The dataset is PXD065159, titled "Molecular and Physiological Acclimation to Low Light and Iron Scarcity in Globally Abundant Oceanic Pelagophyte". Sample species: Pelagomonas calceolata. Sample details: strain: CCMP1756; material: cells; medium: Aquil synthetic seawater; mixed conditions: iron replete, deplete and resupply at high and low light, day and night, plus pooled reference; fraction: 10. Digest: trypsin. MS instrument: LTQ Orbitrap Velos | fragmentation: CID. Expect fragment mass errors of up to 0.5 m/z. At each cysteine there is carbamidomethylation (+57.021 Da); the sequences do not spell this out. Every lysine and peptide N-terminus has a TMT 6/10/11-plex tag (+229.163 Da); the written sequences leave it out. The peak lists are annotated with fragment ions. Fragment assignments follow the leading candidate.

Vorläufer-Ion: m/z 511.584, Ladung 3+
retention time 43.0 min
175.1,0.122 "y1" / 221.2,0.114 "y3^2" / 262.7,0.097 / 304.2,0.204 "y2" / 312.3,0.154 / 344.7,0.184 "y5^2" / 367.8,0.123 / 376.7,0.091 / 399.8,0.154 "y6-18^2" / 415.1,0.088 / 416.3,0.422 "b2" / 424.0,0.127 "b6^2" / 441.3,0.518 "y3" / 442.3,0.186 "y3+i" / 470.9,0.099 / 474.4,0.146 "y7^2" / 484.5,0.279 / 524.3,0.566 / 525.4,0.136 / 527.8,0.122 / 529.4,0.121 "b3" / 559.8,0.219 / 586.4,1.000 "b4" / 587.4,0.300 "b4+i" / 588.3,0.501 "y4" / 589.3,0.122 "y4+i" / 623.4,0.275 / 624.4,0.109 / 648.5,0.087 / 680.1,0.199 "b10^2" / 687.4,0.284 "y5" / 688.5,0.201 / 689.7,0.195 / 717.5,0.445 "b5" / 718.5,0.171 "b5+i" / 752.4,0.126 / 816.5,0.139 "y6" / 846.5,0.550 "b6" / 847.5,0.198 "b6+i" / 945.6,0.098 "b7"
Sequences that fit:
  ADLGMEVM(ox)HER 0.99
Modifications: oxidation on M8; Calculated monoisotopic mass: 1531.7326 Da; Cleavages seen: 9 of 10; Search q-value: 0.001; Observed mass: 1531.730 Da; Order taken from the database: A1-D2